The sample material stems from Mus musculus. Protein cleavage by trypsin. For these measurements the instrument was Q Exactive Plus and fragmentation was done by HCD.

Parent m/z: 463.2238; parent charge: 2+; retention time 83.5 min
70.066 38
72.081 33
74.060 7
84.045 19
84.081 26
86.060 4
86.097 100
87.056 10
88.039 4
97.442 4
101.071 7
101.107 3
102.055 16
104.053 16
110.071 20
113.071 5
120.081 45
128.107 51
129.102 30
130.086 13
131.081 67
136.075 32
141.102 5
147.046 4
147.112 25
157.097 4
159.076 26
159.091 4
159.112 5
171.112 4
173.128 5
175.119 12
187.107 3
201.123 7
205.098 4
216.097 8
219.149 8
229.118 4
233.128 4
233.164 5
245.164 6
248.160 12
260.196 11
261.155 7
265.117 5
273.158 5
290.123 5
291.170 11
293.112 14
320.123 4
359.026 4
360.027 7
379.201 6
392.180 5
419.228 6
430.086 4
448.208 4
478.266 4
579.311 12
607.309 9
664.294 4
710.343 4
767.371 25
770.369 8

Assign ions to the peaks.
147.112 is y1; 260.196 is y2; 579.311 is y5; 767.371 is y7; 159.076 is b2; 216.097 is b3; 129.102 is y1-H2O; 130.086 is y1-NH3; 131.081 is a2; 205.098 is internal GF; 320.123 is internal DGF; 84.081 is immonium K-NH3; 86.097 is immonium L/I; 88.039 is immonium D; 101.107 is immonium K; 104.053 is immonium M; 120.081 is immonium F

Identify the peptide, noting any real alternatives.
SAGMDGFLK - high

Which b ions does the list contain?
b2 and b3.

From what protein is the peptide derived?
MAP7 domain-containing protein 2 (Map7d2, A2AG50), residues 64 to 72.

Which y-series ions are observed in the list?
y1, y2, y5 and y7.

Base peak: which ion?
The ion immonium L/I gives the peak at m/z 86.097; it corresponds to the immonium ion of leucine or isoleucine.